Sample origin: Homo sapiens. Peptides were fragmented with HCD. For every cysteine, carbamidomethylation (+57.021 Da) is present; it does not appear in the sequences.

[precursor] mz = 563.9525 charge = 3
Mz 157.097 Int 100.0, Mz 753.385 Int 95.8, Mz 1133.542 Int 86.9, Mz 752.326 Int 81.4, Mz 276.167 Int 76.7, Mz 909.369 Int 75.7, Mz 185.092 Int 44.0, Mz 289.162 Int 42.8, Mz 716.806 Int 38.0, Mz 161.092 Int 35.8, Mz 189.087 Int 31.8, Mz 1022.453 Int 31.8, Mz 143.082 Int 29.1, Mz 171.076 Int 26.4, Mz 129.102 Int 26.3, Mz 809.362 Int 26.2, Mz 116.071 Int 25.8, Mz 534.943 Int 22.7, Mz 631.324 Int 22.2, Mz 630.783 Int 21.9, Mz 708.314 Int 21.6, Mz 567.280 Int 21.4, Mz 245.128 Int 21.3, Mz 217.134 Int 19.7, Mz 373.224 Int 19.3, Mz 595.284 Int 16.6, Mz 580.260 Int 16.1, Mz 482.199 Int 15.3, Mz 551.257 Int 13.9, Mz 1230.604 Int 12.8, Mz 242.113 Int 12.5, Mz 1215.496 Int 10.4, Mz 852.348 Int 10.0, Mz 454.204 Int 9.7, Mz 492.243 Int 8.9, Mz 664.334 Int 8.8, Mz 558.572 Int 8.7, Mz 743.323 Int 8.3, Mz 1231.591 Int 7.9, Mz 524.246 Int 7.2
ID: SPPFKPQVTSETDTR - 99%
Formula: C73H116N20O26 | Error: -0.8 ppm | Bonds covered: 8 of 14
Peaks accounted for:
Mz 157.097 Int 100.0 a2+, Mz 753.385 Int 95.8 y13++, Mz 1133.542 Int 86.9 y10+, Mz 752.326 Int 81.4 ?, Mz 276.167 Int 76.7 y2+, Mz 909.369 Int 75.7 ?, Mz 185.092 Int 44.0 b2+, Mz 289.162 Int 42.8 ?, Mz 716.806 Int 38.0 ?, Mz 161.092 Int 35.8 TS-CO internal, Mz 189.087 Int 31.8 TS internal, Mz 1022.453 Int 31.8 ?, Mz 143.082 Int 29.1 ?, Mz 171.076 Int 26.4 TS-H2O internal, Mz 129.102 Int 26.3 ?, Mz 809.362 Int 26.2 y7+, Mz 116.071 Int 25.8 ?, Mz 534.943 Int 22.7 y14+++, Mz 631.324 Int 22.2 y11++, Mz 630.783 Int 21.9 ?, Mz 708.314 Int 21.6 y6+, Mz 567.280 Int 21.4 y10++, Mz 245.128 Int 21.3 PF internal, Mz 217.134 Int 19.7 PF-CO internal, Mz 373.224 Int 19.3 PFK internal, Mz 595.284 Int 16.6 ?, Mz 580.260 Int 16.1 ?, Mz 482.199 Int 15.3 ?, Mz 551.257 Int 13.9 ?, Mz 1230.604 Int 12.8 ?, Mz 242.113 Int 12.5 ?, Mz 1215.496 Int 10.4 ?, Mz 852.348 Int 10.0 ?, Mz 454.204 Int 9.7 ?, Mz 492.243 Int 8.9 y4+, Mz 664.334 Int 8.8 ?, Mz 558.572 Int 8.7 ?, Mz 743.323 Int 8.3 ?, Mz 1231.591 Int 7.9 ?, Mz 524.246 Int 7.2 ?